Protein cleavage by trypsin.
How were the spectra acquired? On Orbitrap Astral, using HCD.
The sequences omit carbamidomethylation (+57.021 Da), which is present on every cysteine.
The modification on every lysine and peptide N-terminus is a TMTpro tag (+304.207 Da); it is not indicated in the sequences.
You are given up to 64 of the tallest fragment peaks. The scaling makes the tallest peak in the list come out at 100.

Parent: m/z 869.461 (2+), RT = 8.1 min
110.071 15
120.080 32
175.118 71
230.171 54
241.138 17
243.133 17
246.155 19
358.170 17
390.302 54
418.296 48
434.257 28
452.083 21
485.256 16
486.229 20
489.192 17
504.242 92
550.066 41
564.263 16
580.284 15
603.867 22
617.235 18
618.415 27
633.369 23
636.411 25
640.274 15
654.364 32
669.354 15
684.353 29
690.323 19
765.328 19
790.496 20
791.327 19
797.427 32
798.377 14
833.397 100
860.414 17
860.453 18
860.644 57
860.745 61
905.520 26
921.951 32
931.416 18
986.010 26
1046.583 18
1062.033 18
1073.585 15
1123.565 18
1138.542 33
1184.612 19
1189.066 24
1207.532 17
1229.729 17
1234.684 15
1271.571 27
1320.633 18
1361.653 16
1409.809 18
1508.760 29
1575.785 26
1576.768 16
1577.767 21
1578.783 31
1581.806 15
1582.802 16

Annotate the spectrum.
175.118  y1
504.242  y4
833.397  y7
1207.532  y11
1320.633  y12
418.296  b1
618.415  b3
790.496  b5
905.520  b6
1234.684  b9
358.170  y3-NH3
486.229  y4-H2O
931.416  y8-NH3
390.302  a1
860.453  prec-H2O++

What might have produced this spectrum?
LLSATDTLDEAER
Confidence in the match: 0.99

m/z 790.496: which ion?
m/z 790.496 is assigned as b5, that is, the first 5 residues (LLSAT), charge 1+.

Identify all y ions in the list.
y1, y4, y7, y11 and y12.